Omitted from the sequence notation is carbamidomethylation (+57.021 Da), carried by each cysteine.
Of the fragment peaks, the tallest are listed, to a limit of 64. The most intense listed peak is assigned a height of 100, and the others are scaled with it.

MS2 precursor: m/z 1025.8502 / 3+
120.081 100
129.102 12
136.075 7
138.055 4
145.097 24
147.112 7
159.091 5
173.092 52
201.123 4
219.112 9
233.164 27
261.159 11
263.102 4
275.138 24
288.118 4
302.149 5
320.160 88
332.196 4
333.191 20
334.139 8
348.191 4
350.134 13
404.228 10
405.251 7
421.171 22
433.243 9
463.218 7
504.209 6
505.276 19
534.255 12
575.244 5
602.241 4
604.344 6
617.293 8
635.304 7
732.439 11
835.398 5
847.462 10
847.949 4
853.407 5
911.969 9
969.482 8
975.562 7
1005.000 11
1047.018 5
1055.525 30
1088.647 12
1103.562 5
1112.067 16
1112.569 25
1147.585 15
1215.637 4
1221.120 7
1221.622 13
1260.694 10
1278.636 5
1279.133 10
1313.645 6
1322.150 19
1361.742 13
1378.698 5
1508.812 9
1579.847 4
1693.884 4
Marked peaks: {"147.112": "y1", "333.191": "y2", "404.228": "y3", "505.276": "y4", "604.344": "y5", "732.439": "y6", "847.462": "y7", "975.562": "y8", "1088.647": "y9", "1260.694": "y11", "1361.742": "y12", "1508.812": "y13", "1579.847": "y14", "1693.884": "y15", "911.969": "y16++", "969.482": "y17++", "1005.000": "y18++", "1055.525": "y19++", "1112.067": "y20++", "1147.585": "y21++", "1221.120": "y22++", "1278.636": "y23++", "1322.150": "y24++", "1378.698": "y25++", "173.092": "b2", "320.160": "b3", "433.243": "b4", "635.304": "b6", "853.407": "b8", "129.102": "y1-H2O", "1047.018": "y19-NH3++", "1103.562": "y20-NH3++", "1313.645": "y24-NH3++", "302.149": "b3-H2O", "617.293": "b6-H2O", "835.398": "b8-H2O", "145.097": "a2", "405.251": "a4", "201.123": "int IS", "219.112": "int AF", "233.164": "int FI-CO", "261.159": "int FI", "263.102": "int DF", "288.118": "int TAD", "332.196": "int AFI", "334.139": "int DFA", "348.191": "int FIS", "350.134": "int SDF", "421.171": "int SDFA", "463.218": "int FISD", "120.081": "imm. F", "159.091": "imm. W", "1112.569": "y20++ isotope", "1221.622": "y22++ isotope", "1279.133": "y23++ isotope"}
Likeliest peptide: TAFISDFAITADENAFTGDIKDKVTAWK
Est. probability: 99%
Modified residues: none
Chemical formula: C140H211N33O45
Calculated mass: 3074.5237 Da

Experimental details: The proteins were cleaved with trypsin. Mass spectrometer: Q Exactive HF-X.